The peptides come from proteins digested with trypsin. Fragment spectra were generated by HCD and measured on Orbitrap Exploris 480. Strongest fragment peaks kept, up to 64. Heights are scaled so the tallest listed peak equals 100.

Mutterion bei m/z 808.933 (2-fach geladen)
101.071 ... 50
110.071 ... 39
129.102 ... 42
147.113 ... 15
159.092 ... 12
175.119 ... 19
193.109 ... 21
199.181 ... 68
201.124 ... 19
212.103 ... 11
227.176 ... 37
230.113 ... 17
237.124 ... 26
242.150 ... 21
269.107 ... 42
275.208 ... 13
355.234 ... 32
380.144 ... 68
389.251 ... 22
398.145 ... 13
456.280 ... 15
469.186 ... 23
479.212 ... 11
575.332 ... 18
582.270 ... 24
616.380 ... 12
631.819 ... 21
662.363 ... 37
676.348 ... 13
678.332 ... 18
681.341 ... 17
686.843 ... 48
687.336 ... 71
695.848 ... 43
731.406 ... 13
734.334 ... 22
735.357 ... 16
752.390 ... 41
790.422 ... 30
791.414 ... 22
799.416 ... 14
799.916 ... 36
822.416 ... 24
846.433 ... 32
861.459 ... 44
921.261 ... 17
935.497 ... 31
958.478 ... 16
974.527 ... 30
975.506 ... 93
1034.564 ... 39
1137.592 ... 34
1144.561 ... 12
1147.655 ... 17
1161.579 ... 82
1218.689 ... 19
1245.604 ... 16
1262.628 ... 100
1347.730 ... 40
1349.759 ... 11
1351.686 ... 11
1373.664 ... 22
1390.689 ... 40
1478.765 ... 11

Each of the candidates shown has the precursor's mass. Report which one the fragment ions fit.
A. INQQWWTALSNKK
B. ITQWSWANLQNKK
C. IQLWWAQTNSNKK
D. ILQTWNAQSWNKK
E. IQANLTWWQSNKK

ILQTWNAQSWNKK, choice D. How many b and y ions match? 4 for A, 4 for B, 8 for C, 17 for D and 6 for E.

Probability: 99%
Assignments: y1+ 147.113; y2+ 275.208; y3+ 389.251; y4+ 575.332; y5+ 662.363; y6+ 790.422; y7+ 861.459; y8+ 975.506; y9+ 1161.579; y10+ 1262.628; y10++ 631.819; y11+ 1390.689; y11++ 695.848; y12++ 752.390; b2+ 227.176; b3+ 355.234; b4+ 456.280; y1-H2O+ 129.102; y8-NH3+ 958.478; y9-NH3+ 1144.561; y10-NH3+ 1245.604; y11-NH3+ 1373.664; y11-H2O++ 686.843; y11-NH3++ 687.336; a2+ 199.181; int. QT-H2O 212.103; int. QT 230.113; int. LQ 242.150; imm(Q) 101.071; imm(W) 159.092
Probably co-isolated: HMEAIVLSMTAKER (2+, m/z 808.42): y1+ 175.119; b2+ 269.107; b4+ 469.186; b5+ 582.270; b6+ 681.341; y7+ 822.416; y8+ 935.497; y9+ 1034.564; y10+ 1147.655; y11+ 1218.689; y12+ 1347.730; y13+ 1478.765